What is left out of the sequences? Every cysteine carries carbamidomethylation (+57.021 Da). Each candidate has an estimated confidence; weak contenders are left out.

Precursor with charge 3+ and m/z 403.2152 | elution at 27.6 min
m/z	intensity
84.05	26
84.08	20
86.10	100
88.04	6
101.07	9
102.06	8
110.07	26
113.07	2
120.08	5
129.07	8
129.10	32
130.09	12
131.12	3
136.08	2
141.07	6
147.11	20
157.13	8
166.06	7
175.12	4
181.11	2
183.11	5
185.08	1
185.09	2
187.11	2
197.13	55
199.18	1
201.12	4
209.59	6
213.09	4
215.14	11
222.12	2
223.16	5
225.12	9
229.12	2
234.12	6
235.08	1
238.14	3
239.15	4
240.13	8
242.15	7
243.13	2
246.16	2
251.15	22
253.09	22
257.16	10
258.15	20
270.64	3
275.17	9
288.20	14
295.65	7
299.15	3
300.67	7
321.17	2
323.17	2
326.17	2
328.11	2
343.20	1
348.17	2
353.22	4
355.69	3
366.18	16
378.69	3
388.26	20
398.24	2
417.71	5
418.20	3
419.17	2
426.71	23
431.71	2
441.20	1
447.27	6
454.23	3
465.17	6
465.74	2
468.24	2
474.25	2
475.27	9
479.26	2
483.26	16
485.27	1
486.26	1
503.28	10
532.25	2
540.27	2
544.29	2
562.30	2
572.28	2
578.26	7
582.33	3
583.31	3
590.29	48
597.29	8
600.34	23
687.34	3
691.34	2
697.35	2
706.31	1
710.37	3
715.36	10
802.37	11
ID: ELLHDPDLQK, high
PTMs: none; Theoretical neutral mass: 1206.6245 Da; Precursor error: -0.6 ppm; Intensity explained: 74%; Organism: Cupriavidus necator; Precursor neutral mass: 1206.624 Da
Peaks accounted for:
- 84.05: imm E-H2O
- 84.08: imm K-NH3
- 86.10: imm L/I
- 88.04: imm D
- 101.07: imm Q
- 102.06: a1
- 110.07: imm H
- 129.10: y1-H2O
- 130.09: y1-NH3
- 147.11: y1
- 185.09: internal-DP-CO
- 201.12: internal-DL-CO
- 213.09: internal-DP
- 215.14: a2
- 223.16: internal-LH-CO
- 225.12: b2-H2O
- 229.12: internal-DL
- 238.14: b4-H2O²⁺
- 242.15: internal-LQ
- 243.13: b2
- 251.15: internal-LH
- 253.09: internal-HD
- 257.16: y2-H2O
- 258.15: y2-NH3
- 275.17: y2
- 295.65: b5-H2O²⁺
- 300.67: y5²⁺
- 326.17: internal-PDL
- 328.11: internal-DPD
- 366.18: internal-LHD
- 388.26: y3
- 417.71: y7-H2O²⁺
- 418.20: y7-NH3²⁺
- 426.71: y7²⁺
- 441.20: internal-DPDL
- 454.23: internal-PDLQ
- 465.17: internal-HDPD
- 474.25: y8-H2O²⁺
- 475.27: b4-H2O
- 479.26: internal-LLHD
- 483.26: y8²⁺
- 485.27: y4-H2O
- 486.26: y4-NH3
- 503.28: y4
- 582.33: y5-H2O
- 583.31: y5-NH3
- 590.29: b5-H2O
- 600.34: y5
- 687.34: b6-H2O
- 697.35: y6-H2O
- 715.36: y6
- 802.37: b7-H2O

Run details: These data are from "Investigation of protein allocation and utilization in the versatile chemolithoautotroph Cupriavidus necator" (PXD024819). Species of origin: Cupriavidus necator H16. The sample: strain: H16 (DSM 428); genome: GCA_000009285.2; material: whole cells; setting: chemostat steady state; medium: minimal medium, ammonium limitation (fructose carbon source); dilution rate: 0.20 per hour. Enzyme used for proteolysis: trypsin. Note that the data were acquired on Q Exactive HF with HCD fragmentation.